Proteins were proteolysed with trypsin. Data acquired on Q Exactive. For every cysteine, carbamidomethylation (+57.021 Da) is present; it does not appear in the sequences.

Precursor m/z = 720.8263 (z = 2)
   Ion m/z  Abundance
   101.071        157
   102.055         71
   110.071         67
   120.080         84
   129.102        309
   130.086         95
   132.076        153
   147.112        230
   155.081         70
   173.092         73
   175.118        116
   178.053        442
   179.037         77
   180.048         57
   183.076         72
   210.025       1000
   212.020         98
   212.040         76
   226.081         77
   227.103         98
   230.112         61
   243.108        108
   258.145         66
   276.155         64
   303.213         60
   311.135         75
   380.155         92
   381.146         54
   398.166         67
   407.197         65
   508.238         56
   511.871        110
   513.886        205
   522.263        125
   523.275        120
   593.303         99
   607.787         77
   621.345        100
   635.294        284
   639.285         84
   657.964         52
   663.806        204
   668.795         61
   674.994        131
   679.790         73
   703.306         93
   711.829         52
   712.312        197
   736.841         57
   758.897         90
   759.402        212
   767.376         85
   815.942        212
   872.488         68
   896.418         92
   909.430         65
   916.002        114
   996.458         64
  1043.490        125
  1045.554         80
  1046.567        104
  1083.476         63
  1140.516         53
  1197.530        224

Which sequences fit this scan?
1. NGPEFEKMTMEK (confident)

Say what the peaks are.
102.055 (immonium E) | 120.080 (immonium F) | 129.102 (y1-H2O+) | 130.086 (y1-NH3+) | 147.112 (y1+) | 258.145 (y2-H2O+) | 276.155 (y2+) | 380.155 (b4-H2O+) | 398.166 (b4+) | 407.197 (y3+) | 508.238 (y4+) | 635.294 (y10++) | 639.285 (y5+) | 663.806 (y11++) | 712.312 (parent-NH3++) | 767.376 (y6+) | 896.418 (y7+) | 1043.490 (y8+)

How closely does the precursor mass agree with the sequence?
Theoretical m/z = 720.8285, thus error = -3.1 ppm.

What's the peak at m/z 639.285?
You are looking at y5+ at m/z 639.285, which corresponds to the last 5 residues (MTMEK), charge 1+.

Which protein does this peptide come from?
Calcium homeostasis endoplasmic reticulum protein (CHERP, Q8IWX8, Homo sapiens), residues 26 to 37; number of other genes with the same peptide: 1.